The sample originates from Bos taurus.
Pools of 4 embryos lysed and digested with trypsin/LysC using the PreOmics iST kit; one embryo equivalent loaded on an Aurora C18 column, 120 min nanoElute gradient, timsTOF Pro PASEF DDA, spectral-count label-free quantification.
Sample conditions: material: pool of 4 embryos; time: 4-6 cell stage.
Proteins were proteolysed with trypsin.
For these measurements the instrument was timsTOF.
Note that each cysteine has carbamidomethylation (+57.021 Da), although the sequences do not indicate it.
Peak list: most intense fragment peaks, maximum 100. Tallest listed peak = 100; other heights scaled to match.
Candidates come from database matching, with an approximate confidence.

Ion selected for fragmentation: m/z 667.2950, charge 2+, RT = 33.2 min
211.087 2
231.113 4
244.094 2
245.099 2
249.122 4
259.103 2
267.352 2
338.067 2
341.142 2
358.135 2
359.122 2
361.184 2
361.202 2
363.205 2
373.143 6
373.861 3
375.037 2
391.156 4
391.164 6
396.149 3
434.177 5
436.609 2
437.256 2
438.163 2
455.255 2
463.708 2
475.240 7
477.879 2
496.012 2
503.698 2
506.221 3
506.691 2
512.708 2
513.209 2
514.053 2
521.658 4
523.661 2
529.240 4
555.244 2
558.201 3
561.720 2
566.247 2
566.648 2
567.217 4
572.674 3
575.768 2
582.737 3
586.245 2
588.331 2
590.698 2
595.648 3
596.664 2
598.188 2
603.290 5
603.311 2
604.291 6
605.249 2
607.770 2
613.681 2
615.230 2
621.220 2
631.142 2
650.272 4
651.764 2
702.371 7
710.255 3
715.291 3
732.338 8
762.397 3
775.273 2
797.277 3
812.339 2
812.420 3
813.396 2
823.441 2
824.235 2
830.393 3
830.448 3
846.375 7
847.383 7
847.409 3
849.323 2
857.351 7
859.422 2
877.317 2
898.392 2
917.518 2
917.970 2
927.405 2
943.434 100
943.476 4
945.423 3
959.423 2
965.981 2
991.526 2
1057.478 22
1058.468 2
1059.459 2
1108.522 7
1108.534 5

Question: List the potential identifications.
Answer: EFNPNEQNWR, very strong

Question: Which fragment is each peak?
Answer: [(249.122, "a2"), (259.103, "b2-H2O"), (341.142, "int PNE"), (361.202, "y2"), (391.164, "b3"), (463.708, "y7-NH3++"), (475.240, "y3"), (529.240, "y8++"), (603.290, "y4"), (732.338, "y5"), (846.375, "y6"), (847.383, "y6 M+1"), (943.434, "y7"), (1057.478, "y8")]

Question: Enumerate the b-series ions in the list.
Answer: b3.

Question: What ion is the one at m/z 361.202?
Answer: The peak at m/z 361.202 is y2: the last 2 residues (WR), charge 1+.

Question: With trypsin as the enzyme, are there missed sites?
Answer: The peptide contains none.

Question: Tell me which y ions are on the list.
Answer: y2, y3, y4, y5, y6, y7 and y8.